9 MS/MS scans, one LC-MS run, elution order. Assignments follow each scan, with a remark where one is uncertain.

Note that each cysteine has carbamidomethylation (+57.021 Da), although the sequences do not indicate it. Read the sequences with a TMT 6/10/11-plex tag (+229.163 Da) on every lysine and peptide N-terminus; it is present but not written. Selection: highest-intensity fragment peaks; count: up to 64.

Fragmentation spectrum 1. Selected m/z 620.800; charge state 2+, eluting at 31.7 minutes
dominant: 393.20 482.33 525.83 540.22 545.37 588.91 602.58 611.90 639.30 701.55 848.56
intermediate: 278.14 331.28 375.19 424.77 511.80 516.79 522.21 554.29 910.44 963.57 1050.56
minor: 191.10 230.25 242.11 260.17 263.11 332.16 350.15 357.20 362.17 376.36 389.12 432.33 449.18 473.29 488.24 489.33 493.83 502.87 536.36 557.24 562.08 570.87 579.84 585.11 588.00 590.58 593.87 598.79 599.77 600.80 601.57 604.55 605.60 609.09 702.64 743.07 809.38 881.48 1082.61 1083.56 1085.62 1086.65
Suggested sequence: TTGIVM[Oxidation]DSGD
How sure: 99%
Neutral mass: 1239.585 Da; Peptide ends: one end was not made by the enzyme; Stretches of unproven order: G3-I4, G9-D10
Fragment ions: 701.55 = b5, 602.58 = b4, 540.22 = y5, 611.90 = precursor-H2O²⁺, 848.56 = b6, 639.30 = y6, 393.20 = y4, 963.57 = b7, 522.21 = y5-H2O, 1050.56 = b8, 375.19 = y4-H2O, 910.44 = y9, 331.28 = b1, 278.14 = y3, 432.33 = b2, 809.38 = y8, 376.36 = y4-H2O iso1, 702.64 = b5 iso1, 191.10 = y2

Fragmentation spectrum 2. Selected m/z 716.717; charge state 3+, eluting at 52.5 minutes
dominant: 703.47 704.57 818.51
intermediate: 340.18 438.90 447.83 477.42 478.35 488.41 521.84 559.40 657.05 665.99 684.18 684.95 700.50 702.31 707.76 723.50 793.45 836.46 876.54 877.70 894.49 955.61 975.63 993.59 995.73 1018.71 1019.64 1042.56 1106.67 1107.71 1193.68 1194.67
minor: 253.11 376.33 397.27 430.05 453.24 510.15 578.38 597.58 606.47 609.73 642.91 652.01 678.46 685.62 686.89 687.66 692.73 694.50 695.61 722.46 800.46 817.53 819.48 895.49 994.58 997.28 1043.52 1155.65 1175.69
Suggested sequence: ASGNYATVISHN[Deamidated]PETK
How sure: 98%
Neutral mass: 2147.129 Da; Stretches of unproven order: A1-N4
Fragment ions: 703.47 = y4, 704.57 = y4 iso1, 818.51 = y5, 1106.67 = b9, 993.59 = b8, 488.41 = b8-H2O²⁺, 657.05 = b11-H2O²⁺, 1193.68 = b10, 1042.56 = y7, 876.54 = b7-H2O, 894.49 = b7, 478.35 = y6²⁺, 955.61 = y6, 477.42 = y2, 793.45 = b6, 521.84 = y7²⁺, 1107.71 = b9 iso1, 665.99 = b11²⁺, 559.40 = b4, 723.50 = b12²⁺, 1194.67 = b10 iso1, 836.46 = b14²⁺, 877.70 = b7-H2O iso1, 1175.69 = b10-H2O, 722.46 = b5, 376.33 = y1, 994.58 = b8 iso1, 1155.65 = y8, 578.38 = y8²⁺, 678.46 = y10²⁺, 895.49 = b7 iso1, 606.47 = y3, 800.46 = y5-H2O, 819.48 = y5 iso1, 1043.52 = y7 iso1

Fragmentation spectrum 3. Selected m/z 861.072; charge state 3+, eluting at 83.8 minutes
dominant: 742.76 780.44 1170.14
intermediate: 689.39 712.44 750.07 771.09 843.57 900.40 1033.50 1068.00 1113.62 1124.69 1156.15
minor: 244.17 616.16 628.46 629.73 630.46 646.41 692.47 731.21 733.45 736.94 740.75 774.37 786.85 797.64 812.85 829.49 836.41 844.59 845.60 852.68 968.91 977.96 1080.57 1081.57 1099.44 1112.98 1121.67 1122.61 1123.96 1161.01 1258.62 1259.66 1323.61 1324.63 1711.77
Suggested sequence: AIVDCGFEHPSEVQHECIPQ
How sure: 90%
Neutral mass: 2580.194 Da; Peptide ends: one end was not made by the enzyme; Stretches of unproven order: A1-D4, C5-E8, P10-V13, H15-C17, P19-Q20
Fragment ions: 780.44 = b18³⁺, 742.76 = b17³⁺, 900.40 = b14²⁺, 629.73 = b9²⁺, 628.46 = b4, 1121.67 = b8, 1122.61 = b8 iso1, 836.41 = b13²⁺, 244.17 = y2, 1324.63 = y11 iso1, 1323.61 = y11, 1112.98 = b17²⁺, 1258.62 = b9, 1259.66 = b9 iso1

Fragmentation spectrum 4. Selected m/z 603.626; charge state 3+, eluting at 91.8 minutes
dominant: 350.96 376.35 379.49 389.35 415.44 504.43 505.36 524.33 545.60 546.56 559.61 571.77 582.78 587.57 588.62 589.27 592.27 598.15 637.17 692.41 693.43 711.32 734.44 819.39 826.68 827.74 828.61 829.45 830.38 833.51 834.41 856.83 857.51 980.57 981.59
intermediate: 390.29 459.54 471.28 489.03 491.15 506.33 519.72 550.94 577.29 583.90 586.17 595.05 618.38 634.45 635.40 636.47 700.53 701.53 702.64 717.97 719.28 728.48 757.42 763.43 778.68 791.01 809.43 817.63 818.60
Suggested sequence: N[Deamidated]CLTNFHGMDLTR
How sure: 90%
Could also be: NCLTN[Deamidated]FHGMDLTR (10%)
The doubt is over which residue is modified.
Neutral mass: 1807.856 Da; Stretches of unproven order: N1-L3, T4-N5, L11-R13
Fragment ions for the first candidate: 692.41 = y6, 415.44 = y7²⁺, 559.61 = b7²⁺, 504.43 = y4, 980.57 = b6, 389.35 = y3, 833.51 = b5, 635.40 = y5, 489.03 = y8²⁺ or y12³⁺, 390.29 = y3 iso1, 618.38 = b3

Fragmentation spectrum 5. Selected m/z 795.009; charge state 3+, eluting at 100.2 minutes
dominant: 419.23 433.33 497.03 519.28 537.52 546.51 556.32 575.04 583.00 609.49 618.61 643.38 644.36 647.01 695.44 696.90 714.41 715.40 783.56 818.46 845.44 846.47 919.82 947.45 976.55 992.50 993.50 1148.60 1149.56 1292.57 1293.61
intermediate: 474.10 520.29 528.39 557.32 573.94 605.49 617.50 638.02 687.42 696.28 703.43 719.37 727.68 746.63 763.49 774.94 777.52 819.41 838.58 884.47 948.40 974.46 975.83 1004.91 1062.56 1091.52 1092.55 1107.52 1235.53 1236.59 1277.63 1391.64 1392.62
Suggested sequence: ECPSDECGAGVFMASHFD[Dehydrated]R
How sure: 55%
Could also be: ECPSDECGAGVFMAS[Dehydrated]HFDR (30%)
The doubt is over which residue is modified.
Neutral mass: 2382.005 Da
Fragment ions for the first candidate: 992.50 = y8, 647.01 = b10²⁺, 714.41 = y6, 845.44 = y7, 643.38 = y5, 519.28 = b2, 818.46 = b5, 618.61 = b9²⁺, 846.47 = y7 iso1, 575.04 = y10²⁺, 947.45 = b6, 1148.60 = y10, 497.03 = y8²⁺, 715.40 = y6 iso1, 546.51 = y9²⁺, 1292.57 = b10, 609.49 = b9-H2O²⁺, 1293.61 = b10 iso1, 556.32 = y4, 419.23 = y3, 783.56 = y14²⁺, 644.36 = y5 iso1, 1391.64 = b11, 703.43 = b4, 1392.62 = b11 iso1, 1235.53 = b9, 819.41 = b5 iso1, 948.40 = b6 iso1, 1236.59 = b9 iso1, 638.02 = b10-H2O²⁺, 1091.52 = y9, 1107.52 = b7, 884.47 = y16²⁺, 1092.55 = y9 iso1, 687.42 = b11-H2O²⁺, 520.29 = b2 iso1

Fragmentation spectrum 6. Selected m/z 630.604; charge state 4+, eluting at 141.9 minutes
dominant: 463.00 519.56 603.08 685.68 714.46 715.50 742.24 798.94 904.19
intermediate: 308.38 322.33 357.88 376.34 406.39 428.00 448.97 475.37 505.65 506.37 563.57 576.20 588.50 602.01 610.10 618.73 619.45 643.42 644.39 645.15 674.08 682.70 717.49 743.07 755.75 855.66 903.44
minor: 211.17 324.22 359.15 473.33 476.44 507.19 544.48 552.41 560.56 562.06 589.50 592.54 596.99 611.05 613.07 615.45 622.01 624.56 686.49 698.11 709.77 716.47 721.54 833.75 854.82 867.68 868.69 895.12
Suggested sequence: EFHAPLIIDEN[Deamidated]GVHELVK
How sure: 95%
Neutral mass: 2518.387 Da; Stretches of unproven order: E1-F2, P5-L6, D9-E10, G12-H14
Fragment ions: 603.08 = y14³⁺, 714.46 = b4, 742.24 = y11²⁺, 798.94 = y12²⁺, 685.68 = y10²⁺, 463.00 = b6²⁺, 715.50 = b4 iso1, 519.56 = b7²⁺, 357.88 = b4²⁺, 322.33 = b3²⁺, 506.37 = b2, 643.42 = b3, 376.34 = y1, 755.75 = b11²⁺, 576.20 = b8²⁺, 475.37 = y2, 563.57 = y8²⁺, 682.70 = b16³⁺, 588.50 = y3, 717.49 = y4, 644.39 = b3 iso1, 698.11 = b10²⁺, 589.50 = y3 iso1, 615.45 = a3, 476.44 = y2 iso1, 507.19 = b2 iso1

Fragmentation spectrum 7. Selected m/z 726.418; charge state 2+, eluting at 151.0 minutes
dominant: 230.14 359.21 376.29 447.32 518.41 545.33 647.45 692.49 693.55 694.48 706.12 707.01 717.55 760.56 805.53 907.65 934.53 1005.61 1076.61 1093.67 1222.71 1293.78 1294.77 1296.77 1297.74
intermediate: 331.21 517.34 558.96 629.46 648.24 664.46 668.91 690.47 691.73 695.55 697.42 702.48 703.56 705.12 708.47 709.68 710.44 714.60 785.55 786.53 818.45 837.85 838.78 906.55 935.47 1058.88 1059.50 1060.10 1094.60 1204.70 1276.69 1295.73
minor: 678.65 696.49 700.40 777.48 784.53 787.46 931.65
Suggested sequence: EWFLQ[Deamidated]AAK
How sure: 99%
Neutral mass: 1450.821 Da; Stretches of unproven order: none
Fragment ions: 934.53 = b5, 1093.67 = y7, 518.41 = y3, 907.65 = y6, 647.45 = y4, 692.49 = b3, 760.56 = y5, 545.33 = b2, 805.53 = b4, 359.21 = b1, 376.29 = y1, 447.32 = y2, 717.55 = precursor-H2O²⁺, 1005.61 = b6, 1076.61 = b7, 331.21 = a1, 517.34 = a2, 1094.60 = y7 iso1, 664.46 = a3, 629.46 = y4-H2O, 1059.50 = b7-NH3, 935.47 = b5 iso1, 906.55 = a5, 777.48 = a4

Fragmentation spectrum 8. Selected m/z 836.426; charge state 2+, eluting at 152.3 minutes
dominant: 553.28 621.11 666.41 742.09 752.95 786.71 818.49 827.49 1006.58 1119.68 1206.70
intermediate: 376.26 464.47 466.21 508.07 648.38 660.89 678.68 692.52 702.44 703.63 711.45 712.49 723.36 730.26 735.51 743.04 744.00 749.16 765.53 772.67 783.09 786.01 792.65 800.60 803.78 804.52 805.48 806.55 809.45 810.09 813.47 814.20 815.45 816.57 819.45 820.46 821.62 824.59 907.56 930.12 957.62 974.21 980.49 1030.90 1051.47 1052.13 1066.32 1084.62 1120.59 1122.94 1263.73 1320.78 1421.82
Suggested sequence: DLYANTVLSGGTTM
How sure: 99%
Neutral mass: 1670.837 Da; Peptide ends: one end was not made by the enzyme; Stretches of unproven order: D1-Y3, N5-T6, T13-M14
Fragment ions: 1119.68 = b8, 1006.58 = b7, 666.41 = y7, 827.49 = precursor-H2O²⁺, 1206.70 = b9, 553.28 = y6, 1120.59 = b8 iso1, 907.56 = b6, 1051.47 = y11, 980.49 = y10, 692.52 = b4, 648.38 = y7-H2O, 1421.82 = b12, 1263.73 = b10, 765.53 = y8, 1320.78 = b11, 466.21 = y5

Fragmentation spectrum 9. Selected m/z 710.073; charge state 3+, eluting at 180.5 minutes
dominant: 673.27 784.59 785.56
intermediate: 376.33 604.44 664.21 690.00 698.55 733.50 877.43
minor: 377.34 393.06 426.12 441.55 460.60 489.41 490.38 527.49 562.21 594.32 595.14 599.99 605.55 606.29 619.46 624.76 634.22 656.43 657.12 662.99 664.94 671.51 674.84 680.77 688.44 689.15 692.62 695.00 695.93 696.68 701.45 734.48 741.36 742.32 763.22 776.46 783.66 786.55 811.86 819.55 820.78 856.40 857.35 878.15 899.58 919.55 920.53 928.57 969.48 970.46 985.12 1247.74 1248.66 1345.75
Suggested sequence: VVVSGLPPSGSWQ[Deamidated]DLK
How sure: 99%
Neutral mass: 2127.197 Da; Stretches of unproven order: V1-V3, S4-G5, P8-W12
Fragment ions: 673.27 = y10²⁺, 784.59 = b6, 785.56 = b6 iso1, 664.21 = y10-H2O²⁺ or y10-NH3²⁺, 376.33 = y1, 877.43 = b15²⁺, 698.55 = b12²⁺, 604.44 = y3, 733.50 = y4, 671.51 = b5, 489.41 = y2, 763.22 = b13²⁺, 734.48 = y4 iso1, 377.34 = y1 iso1, 527.49 = b3, 490.38 = y2 iso1, 1247.74 = y9, 1248.66 = y9 iso1

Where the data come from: Species sampled: Homo sapiens. Conditions of this sample: run type: fraction series; strain: Jurkat; material: cells; health: T-cell acute lymphoblastic leukemia cell line; time: 4 hours; tmt channels: vehicle (DMSO) x3, ALV1 1 µM, ALV2 1 µM; fraction: 22. Protein cleavage by trypsin. The instrument was Orbitrap Fusion Lumos, and the fragmentation method was CID. Low-resolution MS/MS; allow 0.5 m/z on fragment masses.